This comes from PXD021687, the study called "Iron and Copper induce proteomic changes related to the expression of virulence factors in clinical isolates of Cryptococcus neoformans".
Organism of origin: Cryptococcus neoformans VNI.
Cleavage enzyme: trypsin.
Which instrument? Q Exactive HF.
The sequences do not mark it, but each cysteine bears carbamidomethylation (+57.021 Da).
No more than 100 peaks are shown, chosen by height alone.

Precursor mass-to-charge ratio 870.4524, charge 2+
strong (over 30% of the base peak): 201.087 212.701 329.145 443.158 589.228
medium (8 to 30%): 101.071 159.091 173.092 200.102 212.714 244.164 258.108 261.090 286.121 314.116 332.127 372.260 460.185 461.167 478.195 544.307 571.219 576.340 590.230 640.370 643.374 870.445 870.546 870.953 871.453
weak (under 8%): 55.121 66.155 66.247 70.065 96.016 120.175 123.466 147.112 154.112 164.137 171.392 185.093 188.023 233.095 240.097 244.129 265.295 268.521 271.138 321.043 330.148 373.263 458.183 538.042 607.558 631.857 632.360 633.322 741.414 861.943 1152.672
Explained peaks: 70.065: immonium P; 101.071: immonium Q; 147.112: y1; 173.092: AE-CO internal; 201.087: AE internal; 233.095: a2; 240.097: EQ-H2O internal; 244.129: DK internal; 244.164: y2; 258.108: EQ internal; 261.090: b2; 314.116: b3-H2O; 329.145: AEQ internal; 330.148: AEQ internal isotope; 332.127: b3; 372.260: y3; 443.158: b4-H2O; 460.185: MAEQ internal; 461.167: b4; 544.307: y5; 571.219: b5-H2O; 576.340: y12²⁺; 589.228: b5; 590.230: b5 isotope; 631.857: y13-NH3²⁺; 632.360: y13-NH3²⁺ isotope; 640.370: y13²⁺; 643.374: y6; 861.943: precursor-NH3²⁺; 870.445: precursor²⁺; 870.953: precursor²⁺ isotope; 871.453: precursor²⁺ 2nd isotope
Top hit: EMAEQPGALAVVGDKPK 99%
Mods: none | Elemental formula: C75H126N20O25S | Theoretical neutral mass: 1738.8924 Da | Precursor error: -1.2 ppm | Bonds covered: 9 of 16 | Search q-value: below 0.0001 | Source protein: ATP synthase subunit gamma (CNAG_02485, J9VRV1) | Taxon: Cryptococcus neoformans | Neutral mass: 1738.890 Da | Stretches of unproven order: E1-M2, P6-V11, G13-D14